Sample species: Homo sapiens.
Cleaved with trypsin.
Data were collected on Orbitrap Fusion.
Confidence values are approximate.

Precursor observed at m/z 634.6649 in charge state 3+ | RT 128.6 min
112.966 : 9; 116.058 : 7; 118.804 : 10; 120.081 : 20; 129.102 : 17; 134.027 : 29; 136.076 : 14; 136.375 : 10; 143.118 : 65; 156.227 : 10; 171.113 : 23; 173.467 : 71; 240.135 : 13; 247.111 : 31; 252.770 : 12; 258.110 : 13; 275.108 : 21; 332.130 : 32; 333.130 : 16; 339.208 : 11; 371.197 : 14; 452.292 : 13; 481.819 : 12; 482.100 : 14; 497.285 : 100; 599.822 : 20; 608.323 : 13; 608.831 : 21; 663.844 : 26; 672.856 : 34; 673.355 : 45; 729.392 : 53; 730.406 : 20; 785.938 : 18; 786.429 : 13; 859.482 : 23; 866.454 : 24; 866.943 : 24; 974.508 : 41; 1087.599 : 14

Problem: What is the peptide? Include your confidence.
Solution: GLC(cm)LLEQIDSFKPPQR (secure)

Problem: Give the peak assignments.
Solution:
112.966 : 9 n/a; 116.058 : 7 n/a; 118.804 : 10 n/a; 120.081 : 20 Imm-F; 129.102 : 17 n/a; 134.027 : 29 n/a; 136.076 : 14 n/a; 136.375 : 10 n/a; 143.118 : 65 a2; 156.227 : 10 n/a; 171.113 : 23 b2; 173.467 : 71 n/a; 240.135 : 13 n/a; 247.111 : 31 internal LC(cm)-CO; 252.770 : 12 n/a; 258.110 : 13 internal EQ; 275.108 : 21 internal LC(cm); 332.130 : 32 b3; 333.130 : 16 n/a; 339.208 : 11 n/a; 371.197 : 14 internal LEQ; 452.292 : 13 n/a; 481.819 : 12 n/a; 482.100 : 14 n/a; 497.285 : 100 y4; 599.822 : 20 y10-NH3^2+; 608.323 : 13 y10^2+; 608.831 : 21 n/a; 663.844 : 26 y11-H2O^2+; 672.856 : 34 y11^2+; 673.355 : 45 y11^2+ M+1; 729.392 : 53 y12^2+; 730.406 : 20 n/a; 785.938 : 18 y13^2+; 786.429 : 13 n/a; 859.482 : 23 y7; 866.454 : 24 y14^2+; 866.943 : 24 n/a; 974.508 : 41 y8; 1087.599 : 14 y9

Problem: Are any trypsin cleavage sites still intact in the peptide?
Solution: Missed cleavages: none.

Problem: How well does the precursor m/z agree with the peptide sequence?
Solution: The error is +0.6 ppm, given a calculated m/z of 634.6645.